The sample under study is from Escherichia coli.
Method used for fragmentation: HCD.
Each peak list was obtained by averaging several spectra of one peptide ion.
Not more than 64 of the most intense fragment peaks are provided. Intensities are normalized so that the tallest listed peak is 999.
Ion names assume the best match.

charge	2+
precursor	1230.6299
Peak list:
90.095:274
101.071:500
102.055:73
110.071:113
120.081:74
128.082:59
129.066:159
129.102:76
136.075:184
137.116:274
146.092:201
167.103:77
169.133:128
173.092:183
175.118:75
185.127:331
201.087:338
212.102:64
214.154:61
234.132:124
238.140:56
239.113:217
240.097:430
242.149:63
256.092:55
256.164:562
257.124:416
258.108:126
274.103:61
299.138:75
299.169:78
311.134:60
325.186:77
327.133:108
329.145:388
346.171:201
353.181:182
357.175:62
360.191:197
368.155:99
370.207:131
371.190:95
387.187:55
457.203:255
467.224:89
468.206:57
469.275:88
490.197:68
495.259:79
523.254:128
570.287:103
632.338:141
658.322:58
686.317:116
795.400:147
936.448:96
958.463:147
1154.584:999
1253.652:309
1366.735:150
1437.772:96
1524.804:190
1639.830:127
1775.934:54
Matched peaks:
ion	m/z
imm. Q	101.071
imm. E	102.055
imm. Y	136.075
a2	173.092
y1	185.127
b2	201.087
int(QL-28)	214.154
int(EQ-18)	240.097
int(QL)	242.149
int(DSA-18)	256.092
y2	256.164
int(QQ)	257.124
int(EQ)	258.108
int(DSA)	274.103
int(YY-28)	299.138
b3-18	311.134
int(YY)	327.133
b3	329.145
y3-17	353.181
int(QLD)	357.175
int(PVY)	360.191
y3	370.207
int(DSAI)	387.187
b4	457.203
y4	469.275
int(YYY)	490.197
int(PVYY)	523.254
b5	570.287
y5	632.338
int(PVYYY)	686.317
y6	795.400
b8	936.448
y7	958.463
y9	1154.584
y10	1253.652
y11	1366.735
y12	1437.772
y13	1524.804
y14	1639.830
y15	1775.934
Sequence: AEQQLDK(+8.01)DSAIVPVYYYVNAR(+10.01)
Confidence in the match: 99%
Could also be: nothing close
Elemental formula: C98[13C]12H168N22[15N]6O35; Intensity explained: 74%; Protein: Periplasmic oligopeptide-binding protein OppA (oppA, P23843); Species: Escherichia coli; Order taken from the database: A1-E2, P13-V14